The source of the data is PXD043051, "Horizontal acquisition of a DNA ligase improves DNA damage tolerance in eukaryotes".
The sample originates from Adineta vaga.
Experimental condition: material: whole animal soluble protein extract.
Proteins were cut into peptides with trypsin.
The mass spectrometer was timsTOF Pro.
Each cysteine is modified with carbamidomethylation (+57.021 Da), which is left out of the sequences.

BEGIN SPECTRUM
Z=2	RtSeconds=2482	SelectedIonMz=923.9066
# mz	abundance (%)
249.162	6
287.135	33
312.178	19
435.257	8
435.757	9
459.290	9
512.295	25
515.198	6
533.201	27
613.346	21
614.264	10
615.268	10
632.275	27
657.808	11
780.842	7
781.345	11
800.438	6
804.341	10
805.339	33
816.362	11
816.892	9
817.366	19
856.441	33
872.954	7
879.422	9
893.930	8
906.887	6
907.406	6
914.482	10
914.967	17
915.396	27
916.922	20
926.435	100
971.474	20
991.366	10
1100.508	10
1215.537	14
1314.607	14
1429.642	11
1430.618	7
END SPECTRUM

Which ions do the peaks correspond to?
287.135 = b3 | 312.178 = y2 | 512.295 = y4 | 515.198 = b5-H2O | 533.201 = b5 | 613.346 = y5 | 614.264 = b6-H2O | 632.275 = b6 | 657.808 = y11 2+ | 780.842 = y13 2+ | 781.345 = y13 2+ M+1 | 816.362 = y14 2+ | 856.441 = y7 | 915.396 = parent-NH3 2+ | 971.474 = y8 | 991.366 = b9 | 1100.508 = y9 | 1215.537 = y10 | 1314.607 = y11 | 1429.642 = y12

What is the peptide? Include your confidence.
{"SQAMDVDEDGWTTVHR": "confident, 99%"}